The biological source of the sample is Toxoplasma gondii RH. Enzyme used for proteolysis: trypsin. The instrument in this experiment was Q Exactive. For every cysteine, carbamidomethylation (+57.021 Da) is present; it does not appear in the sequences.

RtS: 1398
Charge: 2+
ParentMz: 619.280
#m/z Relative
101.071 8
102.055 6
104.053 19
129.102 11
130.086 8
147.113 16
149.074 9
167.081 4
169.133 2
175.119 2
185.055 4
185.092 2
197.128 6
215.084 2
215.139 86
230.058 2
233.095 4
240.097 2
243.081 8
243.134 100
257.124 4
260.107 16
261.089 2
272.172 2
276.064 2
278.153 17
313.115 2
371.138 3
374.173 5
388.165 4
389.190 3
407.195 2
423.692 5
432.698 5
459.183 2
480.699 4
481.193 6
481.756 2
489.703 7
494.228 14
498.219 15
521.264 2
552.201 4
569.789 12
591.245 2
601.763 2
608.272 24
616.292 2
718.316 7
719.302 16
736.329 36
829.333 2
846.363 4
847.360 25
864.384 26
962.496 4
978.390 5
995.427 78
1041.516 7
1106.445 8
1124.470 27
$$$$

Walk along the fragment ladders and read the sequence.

A precursor at m/z 619.280 with charge 2+ means a neutral mass of 1236.545 Da.

y series, read from the C-terminus, beginning at water plus a proton (19.018):
y1 147.113: +128.095 = K
y2 278.153: +131.040 = M
y3 407.195: +129.042 = E
y4 494.228: +87.033 = S
y5 608.272: +114.044 = N
y6 736.329: +128.057 = Q
y7 864.384: +128.055 = Q
y8 995.427: +131.043 = M
y9 1124.470: +129.043 = E
Mass difference, last y ion to MH+: 113.08 = L/I

In the b series, reading runs from the N-terminus and begins at a proton (1.007):
b2 243.134: +242.127 = possibly E + L/I, or K + N
b3 374.173: +131.039 = M

The peptide matched here is IEMQQNSEMK; its mass is calculated as 1236.548 Da. The ladders do not distinguish L from I.

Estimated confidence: very strong
Explained peaks: 147.113 -> y1, 278.153 -> y2, 407.195 -> y3, 494.228 -> y4, 608.272 -> y5, 736.329 -> y6, 864.384 -> y7, 432.698 -> y7^2+, 995.427 -> y8, 498.219 -> y8^2+, 1124.470 -> y9, 243.134 -> b2, 374.173 -> b3, 129.102 -> y1-H2O, 130.086 -> y1-NH3, 389.190 -> y3-H2O, 591.245 -> y5-NH3, 718.316 -> y6-H2O, 719.302 -> y6-NH3, 847.360 -> y7-NH3, 423.692 -> y7-H2O^2+, 489.703 -> y8-NH3^2+, 215.139 -> a2, 233.095 -> internal-EM-CO, 243.081 -> internal-EM-H2O, 257.124 -> internal-QQ, 260.107 -> internal-MQ, 261.089 -> internal-EM, 388.165 -> internal-MQQ, 459.183 -> internal-QNSE, 101.071 -> imm. Q, 102.055 -> imm. E, 104.053 -> imm. M